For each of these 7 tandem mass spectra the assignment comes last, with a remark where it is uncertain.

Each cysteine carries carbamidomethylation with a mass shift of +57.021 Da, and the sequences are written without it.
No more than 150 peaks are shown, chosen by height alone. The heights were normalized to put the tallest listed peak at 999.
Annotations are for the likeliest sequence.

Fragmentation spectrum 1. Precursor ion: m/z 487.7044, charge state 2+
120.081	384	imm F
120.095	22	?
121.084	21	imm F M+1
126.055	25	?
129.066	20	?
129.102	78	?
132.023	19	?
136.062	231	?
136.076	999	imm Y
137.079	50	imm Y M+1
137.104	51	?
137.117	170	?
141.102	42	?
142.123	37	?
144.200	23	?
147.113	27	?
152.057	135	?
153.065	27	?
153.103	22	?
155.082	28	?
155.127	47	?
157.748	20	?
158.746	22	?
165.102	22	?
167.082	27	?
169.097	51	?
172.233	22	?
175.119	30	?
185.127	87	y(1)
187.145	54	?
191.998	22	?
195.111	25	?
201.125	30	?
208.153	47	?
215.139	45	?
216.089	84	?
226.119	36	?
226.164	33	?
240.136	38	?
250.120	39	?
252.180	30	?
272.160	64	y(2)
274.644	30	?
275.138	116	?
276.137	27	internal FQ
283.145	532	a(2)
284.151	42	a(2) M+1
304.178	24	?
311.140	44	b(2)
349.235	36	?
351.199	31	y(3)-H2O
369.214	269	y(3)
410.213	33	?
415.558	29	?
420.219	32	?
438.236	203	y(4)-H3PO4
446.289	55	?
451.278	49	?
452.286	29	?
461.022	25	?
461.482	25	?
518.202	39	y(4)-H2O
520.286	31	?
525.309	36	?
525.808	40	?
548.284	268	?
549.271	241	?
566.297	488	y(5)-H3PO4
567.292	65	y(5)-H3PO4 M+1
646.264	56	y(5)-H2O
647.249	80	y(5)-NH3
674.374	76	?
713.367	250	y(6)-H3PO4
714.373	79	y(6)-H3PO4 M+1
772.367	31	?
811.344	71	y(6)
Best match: YFQS(ph)PSR(+10)
Probability correct: 0.99
Could also be: none found
Taxon: Homo sapiens
Order taken from the database: Q3-S4

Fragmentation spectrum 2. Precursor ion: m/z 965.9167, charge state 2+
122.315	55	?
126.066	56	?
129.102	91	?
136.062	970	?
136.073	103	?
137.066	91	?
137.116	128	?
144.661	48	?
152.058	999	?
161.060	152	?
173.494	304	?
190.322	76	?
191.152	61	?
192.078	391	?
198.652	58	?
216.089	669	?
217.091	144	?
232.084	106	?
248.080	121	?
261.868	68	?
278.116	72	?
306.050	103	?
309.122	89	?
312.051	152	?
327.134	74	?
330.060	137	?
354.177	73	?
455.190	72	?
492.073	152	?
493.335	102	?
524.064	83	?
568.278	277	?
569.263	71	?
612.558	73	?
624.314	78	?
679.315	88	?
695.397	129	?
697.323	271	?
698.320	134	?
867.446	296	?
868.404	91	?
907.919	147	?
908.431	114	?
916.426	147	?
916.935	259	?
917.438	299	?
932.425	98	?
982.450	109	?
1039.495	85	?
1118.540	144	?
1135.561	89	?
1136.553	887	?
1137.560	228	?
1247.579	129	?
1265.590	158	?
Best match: not identified

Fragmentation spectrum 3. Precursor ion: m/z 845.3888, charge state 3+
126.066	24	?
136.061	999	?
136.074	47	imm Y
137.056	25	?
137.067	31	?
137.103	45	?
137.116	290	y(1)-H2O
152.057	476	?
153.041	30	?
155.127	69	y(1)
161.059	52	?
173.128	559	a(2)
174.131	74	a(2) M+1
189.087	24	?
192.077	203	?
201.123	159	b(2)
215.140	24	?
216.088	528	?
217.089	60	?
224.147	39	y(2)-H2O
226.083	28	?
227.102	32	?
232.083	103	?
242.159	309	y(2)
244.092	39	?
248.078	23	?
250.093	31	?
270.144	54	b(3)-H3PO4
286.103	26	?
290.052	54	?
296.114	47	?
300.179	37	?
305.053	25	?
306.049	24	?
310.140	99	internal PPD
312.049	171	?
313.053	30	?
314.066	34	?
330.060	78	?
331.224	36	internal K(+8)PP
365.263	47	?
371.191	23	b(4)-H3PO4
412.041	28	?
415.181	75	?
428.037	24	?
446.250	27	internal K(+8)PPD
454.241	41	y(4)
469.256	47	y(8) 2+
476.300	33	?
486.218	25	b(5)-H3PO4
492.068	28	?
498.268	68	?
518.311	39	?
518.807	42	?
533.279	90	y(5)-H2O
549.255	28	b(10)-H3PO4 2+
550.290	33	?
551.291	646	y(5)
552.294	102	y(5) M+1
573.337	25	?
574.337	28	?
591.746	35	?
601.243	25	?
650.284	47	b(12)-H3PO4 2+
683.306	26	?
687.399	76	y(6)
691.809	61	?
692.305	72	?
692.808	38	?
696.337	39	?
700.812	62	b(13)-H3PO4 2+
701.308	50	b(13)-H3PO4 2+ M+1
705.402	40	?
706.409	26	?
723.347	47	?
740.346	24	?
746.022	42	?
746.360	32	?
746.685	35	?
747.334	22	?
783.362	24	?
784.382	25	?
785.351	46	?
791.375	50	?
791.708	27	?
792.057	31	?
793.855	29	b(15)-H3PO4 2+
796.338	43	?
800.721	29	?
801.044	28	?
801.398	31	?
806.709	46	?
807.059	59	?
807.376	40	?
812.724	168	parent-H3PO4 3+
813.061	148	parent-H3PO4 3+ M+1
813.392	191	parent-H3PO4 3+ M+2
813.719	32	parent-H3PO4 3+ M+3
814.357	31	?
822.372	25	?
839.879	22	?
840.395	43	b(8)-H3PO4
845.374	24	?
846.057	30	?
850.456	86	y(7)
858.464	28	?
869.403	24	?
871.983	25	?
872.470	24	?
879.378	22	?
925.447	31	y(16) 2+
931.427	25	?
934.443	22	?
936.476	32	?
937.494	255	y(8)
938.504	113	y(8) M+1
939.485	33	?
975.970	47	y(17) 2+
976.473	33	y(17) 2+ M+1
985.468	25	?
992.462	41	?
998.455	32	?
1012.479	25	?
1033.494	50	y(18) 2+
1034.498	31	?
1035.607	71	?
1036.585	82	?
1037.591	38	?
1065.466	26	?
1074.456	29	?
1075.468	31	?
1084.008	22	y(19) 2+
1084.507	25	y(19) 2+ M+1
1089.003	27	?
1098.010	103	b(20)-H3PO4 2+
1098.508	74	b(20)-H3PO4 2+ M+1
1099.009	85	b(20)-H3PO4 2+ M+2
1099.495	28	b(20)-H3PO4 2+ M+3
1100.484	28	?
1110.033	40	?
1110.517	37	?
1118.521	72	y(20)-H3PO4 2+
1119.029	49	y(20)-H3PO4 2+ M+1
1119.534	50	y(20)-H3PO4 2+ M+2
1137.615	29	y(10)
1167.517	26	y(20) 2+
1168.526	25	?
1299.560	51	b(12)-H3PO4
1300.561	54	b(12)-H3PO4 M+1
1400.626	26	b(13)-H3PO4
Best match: SLS(ph)TDTSR(+10)QESDTVSYK(+8)PPDSK(+8)
Probability correct: 0.85
Could also be: SLST(ph)DTSR(+10)QESDTVSYK(+8)PPDSK(+8) (0.15)
Positional isomers that this scan does not fully resolve.
Taxon: Homo sapiens
Order taken from the database: S1-L2, S7-D12, T13-V14, P19-D20

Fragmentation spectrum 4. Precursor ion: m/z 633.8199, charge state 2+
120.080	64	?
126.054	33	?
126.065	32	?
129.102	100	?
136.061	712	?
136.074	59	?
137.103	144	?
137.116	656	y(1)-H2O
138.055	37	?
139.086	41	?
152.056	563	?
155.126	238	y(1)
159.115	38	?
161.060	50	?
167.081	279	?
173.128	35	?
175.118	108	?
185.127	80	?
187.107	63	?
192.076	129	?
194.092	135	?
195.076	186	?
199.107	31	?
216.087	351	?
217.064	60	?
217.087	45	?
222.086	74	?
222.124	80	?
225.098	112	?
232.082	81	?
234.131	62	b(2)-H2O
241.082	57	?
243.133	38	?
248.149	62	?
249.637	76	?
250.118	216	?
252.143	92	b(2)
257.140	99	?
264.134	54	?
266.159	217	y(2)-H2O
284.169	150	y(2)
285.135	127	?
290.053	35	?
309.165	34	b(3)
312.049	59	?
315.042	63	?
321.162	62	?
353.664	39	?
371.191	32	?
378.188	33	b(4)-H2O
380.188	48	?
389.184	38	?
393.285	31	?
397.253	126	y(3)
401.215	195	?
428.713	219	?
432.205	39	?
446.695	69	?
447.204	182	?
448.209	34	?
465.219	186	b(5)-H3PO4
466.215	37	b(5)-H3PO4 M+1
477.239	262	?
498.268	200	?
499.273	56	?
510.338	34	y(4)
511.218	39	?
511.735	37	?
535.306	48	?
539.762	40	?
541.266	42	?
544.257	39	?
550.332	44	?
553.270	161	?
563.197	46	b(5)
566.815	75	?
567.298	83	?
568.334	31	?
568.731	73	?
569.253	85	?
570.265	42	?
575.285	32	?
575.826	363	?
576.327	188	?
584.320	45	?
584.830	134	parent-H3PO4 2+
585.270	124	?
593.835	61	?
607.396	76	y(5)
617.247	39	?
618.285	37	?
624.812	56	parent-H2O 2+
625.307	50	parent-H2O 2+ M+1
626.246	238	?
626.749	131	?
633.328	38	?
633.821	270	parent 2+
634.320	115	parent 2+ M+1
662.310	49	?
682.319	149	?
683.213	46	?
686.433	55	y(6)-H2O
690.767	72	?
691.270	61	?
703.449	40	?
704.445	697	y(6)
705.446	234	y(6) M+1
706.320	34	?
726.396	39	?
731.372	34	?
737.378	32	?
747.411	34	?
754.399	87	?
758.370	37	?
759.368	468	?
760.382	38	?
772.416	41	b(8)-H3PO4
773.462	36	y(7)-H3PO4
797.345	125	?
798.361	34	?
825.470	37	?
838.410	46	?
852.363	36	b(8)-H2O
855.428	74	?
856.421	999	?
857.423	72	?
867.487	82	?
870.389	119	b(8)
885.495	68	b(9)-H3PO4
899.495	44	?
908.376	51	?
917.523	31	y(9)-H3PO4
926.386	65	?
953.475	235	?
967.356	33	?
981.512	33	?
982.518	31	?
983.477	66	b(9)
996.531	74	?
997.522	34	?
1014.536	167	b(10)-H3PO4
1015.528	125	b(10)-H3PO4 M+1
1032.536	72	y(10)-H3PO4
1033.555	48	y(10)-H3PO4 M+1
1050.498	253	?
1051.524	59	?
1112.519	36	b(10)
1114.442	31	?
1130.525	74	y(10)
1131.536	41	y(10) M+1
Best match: K(+8)DGSS(ph)PPLLEK(+8)
Probability correct: 0.75
Could also be: K(+8)DGS(ph)SPPLLEK(+8) (0.25)
Positional isomers that this scan does not fully resolve.
Taxon: Homo sapiens

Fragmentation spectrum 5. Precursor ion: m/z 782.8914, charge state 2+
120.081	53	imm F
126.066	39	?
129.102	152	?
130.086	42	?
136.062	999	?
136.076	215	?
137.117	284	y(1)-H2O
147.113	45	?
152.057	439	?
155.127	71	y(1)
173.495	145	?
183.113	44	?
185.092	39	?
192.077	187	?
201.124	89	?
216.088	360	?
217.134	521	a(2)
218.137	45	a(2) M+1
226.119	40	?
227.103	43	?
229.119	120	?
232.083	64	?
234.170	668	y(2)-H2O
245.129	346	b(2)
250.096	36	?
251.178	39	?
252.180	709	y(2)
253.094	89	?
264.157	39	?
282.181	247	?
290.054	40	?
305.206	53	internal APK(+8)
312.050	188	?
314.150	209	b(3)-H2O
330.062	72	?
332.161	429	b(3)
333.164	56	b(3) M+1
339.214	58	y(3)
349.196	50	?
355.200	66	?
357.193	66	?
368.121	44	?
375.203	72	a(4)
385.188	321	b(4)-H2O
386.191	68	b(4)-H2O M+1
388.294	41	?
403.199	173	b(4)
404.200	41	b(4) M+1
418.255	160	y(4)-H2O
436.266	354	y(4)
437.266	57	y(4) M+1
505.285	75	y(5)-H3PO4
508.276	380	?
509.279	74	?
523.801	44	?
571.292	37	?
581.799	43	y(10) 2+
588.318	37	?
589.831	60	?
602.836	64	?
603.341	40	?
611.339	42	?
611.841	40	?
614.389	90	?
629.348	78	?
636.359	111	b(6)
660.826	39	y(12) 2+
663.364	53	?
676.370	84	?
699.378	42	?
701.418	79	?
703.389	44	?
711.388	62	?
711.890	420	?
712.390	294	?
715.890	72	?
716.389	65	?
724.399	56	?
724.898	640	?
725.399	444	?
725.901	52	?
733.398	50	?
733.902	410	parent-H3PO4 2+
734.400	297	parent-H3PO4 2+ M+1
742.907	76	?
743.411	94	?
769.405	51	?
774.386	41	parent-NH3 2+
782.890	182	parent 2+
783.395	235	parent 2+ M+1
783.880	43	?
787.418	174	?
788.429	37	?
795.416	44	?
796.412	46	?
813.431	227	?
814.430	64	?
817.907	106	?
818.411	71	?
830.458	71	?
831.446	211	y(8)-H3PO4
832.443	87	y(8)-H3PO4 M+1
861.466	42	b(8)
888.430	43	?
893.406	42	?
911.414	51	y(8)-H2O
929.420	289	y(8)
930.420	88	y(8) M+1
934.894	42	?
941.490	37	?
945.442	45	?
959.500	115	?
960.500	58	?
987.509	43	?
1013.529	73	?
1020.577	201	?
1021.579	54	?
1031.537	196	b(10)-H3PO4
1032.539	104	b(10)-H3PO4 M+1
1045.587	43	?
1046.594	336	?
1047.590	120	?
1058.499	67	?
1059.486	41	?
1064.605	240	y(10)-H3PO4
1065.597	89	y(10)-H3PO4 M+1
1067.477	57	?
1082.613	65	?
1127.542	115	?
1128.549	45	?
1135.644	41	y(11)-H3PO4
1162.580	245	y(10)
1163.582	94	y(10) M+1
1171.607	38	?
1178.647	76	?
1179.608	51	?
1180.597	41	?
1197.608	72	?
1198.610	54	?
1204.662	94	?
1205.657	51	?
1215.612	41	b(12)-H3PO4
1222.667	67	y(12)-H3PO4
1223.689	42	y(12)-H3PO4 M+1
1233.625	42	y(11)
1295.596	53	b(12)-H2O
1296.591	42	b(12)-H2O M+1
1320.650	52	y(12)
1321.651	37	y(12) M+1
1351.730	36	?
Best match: PFSAPK(+8)PQTS(ph)PSPK(+8)
Probability correct: 0.95
Could also be: none found
Taxon: Homo sapiens
Order taken from the database: P1-F2, P5-K6, P7-Q8, T9-S10

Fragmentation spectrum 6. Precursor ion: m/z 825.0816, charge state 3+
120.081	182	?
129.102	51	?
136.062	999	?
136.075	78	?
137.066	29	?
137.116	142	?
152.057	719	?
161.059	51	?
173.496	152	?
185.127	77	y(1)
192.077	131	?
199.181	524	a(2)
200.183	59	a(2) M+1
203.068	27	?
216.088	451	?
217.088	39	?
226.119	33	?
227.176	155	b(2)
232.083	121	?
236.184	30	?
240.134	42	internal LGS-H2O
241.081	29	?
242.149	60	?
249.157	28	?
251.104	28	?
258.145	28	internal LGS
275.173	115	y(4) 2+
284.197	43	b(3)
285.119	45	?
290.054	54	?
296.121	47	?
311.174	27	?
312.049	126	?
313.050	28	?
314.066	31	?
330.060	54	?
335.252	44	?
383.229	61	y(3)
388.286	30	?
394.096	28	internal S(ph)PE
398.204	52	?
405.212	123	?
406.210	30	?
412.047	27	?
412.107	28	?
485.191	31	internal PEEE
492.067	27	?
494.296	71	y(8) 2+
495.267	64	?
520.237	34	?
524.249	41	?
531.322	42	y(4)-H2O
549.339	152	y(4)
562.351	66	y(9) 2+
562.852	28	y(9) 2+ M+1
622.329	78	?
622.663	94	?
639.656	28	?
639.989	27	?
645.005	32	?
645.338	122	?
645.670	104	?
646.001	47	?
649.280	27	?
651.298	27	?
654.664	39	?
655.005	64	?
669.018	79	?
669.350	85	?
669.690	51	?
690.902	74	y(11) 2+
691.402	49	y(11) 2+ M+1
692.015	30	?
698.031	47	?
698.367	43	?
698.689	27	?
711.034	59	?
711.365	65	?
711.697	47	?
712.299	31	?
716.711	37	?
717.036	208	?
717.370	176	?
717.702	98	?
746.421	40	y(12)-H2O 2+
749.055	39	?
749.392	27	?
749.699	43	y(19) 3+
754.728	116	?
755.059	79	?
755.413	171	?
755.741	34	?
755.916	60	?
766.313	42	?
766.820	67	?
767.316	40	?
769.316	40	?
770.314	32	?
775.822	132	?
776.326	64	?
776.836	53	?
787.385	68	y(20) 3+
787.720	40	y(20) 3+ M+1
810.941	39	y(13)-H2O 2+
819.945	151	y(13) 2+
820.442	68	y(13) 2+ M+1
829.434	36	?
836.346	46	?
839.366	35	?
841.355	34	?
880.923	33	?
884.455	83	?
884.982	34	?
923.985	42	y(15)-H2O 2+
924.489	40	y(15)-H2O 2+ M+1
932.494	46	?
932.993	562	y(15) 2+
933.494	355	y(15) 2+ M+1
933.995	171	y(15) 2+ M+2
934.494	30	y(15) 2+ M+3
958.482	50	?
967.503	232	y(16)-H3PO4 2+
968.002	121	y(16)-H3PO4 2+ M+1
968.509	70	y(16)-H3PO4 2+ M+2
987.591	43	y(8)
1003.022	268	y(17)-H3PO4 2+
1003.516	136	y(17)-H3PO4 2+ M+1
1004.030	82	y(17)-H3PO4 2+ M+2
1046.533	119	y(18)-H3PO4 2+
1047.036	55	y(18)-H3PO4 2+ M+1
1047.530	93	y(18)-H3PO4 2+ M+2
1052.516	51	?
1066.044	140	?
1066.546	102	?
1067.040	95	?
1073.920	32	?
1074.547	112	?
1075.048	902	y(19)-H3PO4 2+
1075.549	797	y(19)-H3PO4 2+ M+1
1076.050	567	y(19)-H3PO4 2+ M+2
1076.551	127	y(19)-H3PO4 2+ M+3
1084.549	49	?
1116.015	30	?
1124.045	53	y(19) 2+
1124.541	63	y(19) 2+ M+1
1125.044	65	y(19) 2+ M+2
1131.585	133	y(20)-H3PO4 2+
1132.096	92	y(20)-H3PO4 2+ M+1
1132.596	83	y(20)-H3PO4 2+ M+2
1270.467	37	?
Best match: ILGSAS(ph)PEEEQEK(+8)PILDR(+10)PTR(+10)
Probability correct: 0.99
Could also be: none found
Taxon: Homo sapiens
Order taken from the database: S4-S6, P7-E8, Q11-E12, P14-D17, P19-T20

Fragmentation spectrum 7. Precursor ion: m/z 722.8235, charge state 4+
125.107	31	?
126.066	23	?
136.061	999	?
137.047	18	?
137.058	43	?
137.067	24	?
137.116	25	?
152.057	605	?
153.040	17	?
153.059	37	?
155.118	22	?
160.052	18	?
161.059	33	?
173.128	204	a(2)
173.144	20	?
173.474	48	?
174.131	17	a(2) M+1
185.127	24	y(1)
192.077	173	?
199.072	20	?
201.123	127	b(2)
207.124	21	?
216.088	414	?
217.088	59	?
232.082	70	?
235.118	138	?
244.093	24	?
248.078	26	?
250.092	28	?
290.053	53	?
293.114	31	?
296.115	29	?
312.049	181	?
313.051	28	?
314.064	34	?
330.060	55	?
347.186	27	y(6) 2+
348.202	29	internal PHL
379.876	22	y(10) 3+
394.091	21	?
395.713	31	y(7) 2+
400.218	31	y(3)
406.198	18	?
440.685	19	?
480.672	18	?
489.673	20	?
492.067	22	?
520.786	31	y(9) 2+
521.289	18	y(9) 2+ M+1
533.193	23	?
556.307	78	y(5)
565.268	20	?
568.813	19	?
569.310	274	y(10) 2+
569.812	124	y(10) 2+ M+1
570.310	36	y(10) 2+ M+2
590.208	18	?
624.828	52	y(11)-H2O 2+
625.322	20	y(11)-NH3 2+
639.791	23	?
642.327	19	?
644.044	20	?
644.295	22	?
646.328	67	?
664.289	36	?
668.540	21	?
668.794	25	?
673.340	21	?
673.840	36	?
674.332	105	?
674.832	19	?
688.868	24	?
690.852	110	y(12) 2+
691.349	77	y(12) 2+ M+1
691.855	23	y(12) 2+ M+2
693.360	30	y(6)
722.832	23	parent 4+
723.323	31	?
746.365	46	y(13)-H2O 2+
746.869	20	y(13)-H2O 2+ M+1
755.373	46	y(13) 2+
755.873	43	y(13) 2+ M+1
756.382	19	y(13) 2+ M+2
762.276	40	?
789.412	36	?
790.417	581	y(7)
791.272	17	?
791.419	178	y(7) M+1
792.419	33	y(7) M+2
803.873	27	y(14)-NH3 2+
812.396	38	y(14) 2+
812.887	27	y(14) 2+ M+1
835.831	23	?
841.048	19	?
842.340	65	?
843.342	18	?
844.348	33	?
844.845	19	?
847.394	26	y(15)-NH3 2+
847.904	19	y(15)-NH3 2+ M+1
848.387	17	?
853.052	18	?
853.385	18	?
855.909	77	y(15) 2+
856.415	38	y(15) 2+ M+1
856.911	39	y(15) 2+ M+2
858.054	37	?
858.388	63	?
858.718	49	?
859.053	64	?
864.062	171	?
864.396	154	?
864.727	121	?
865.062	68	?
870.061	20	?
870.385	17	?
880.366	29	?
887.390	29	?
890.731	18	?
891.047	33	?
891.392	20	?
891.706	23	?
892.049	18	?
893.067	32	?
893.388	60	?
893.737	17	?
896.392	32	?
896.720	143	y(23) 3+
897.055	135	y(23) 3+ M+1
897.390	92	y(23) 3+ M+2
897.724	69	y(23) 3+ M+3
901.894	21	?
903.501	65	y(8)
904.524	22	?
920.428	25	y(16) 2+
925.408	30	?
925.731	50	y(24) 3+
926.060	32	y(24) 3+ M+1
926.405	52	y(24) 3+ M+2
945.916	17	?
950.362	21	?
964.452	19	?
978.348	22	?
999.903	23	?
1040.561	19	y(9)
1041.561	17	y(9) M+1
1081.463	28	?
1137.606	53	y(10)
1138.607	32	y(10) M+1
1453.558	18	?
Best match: LSPER(+10)SSDS(ph)ESNENEPHLPHGVSQR(+10)
Probability correct: 0.35
Could also be: LSPER(+10)SS(ph)DSESNENEPHLPHGVSQR(+10) (0.30); LSPER(+10)S(ph)SDSESNENEPHLPHGVSQR(+10) (0.25); LS(ph)PER(+10)SSDSESNENEPHLPHGVSQR(+10) (0.05)
Positional isomers that this scan does not fully resolve.
Taxon: Homo sapiens

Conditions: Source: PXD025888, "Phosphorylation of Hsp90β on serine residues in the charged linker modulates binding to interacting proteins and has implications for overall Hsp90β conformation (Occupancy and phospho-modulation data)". The sample originates from Homo sapiens. The peptides were measured on Orbitrap Fusion.